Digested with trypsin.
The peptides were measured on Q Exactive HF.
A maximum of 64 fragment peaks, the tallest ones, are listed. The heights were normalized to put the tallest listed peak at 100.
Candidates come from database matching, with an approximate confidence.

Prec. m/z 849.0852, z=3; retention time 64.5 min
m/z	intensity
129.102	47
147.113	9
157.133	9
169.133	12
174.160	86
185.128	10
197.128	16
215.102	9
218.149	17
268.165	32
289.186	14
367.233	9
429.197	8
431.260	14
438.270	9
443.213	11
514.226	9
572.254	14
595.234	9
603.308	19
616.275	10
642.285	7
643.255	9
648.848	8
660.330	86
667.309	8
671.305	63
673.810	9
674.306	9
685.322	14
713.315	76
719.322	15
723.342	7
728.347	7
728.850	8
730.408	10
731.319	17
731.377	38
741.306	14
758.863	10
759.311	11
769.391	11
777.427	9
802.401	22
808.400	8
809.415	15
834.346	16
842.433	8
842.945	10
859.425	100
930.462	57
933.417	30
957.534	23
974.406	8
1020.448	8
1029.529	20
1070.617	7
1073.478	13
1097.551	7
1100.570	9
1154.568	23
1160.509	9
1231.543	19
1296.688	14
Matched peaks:
y1 147.113
y2 218.149
y3 289.186
y5 431.260
y7 603.308
y8 660.330
y10 802.401
y11 859.425
y12 930.462
y13 1029.529
y14 1100.570
y16 1296.688
y16^2+ 648.848
b2 185.128
b4 443.213
b5 572.254
b6 719.322
b7 834.346
b8 933.417
b9 1020.448
y1-H2O 129.102
b10-H2O 1073.478
b11-H2O 1160.509
b12-H2O 1231.543
a2 157.133
internal PV-CO 169.133
internal PV 197.128
internal DV 215.102
internal APV 268.165
internal PVAV 367.233
internal PVAVA 438.270
Sequences that fit: {"AIEEEFDVSASAPVAVAGAAGGDAAAAK": "99%"}
Mods: none; Calculated monoisotopic mass: 2544.2344 Da; Mass error: -0.2 ppm; Backbone bonds with an ion: 19 of 27; Source protein: Large ribosomal subunit protein bL12 (rplL, Q88YW7); Residues: 26-53; Neutral mass: 2544.234 Da; Order not fixed by the main ion series: A1-I2, A10-A12, P13-V14, G22-D23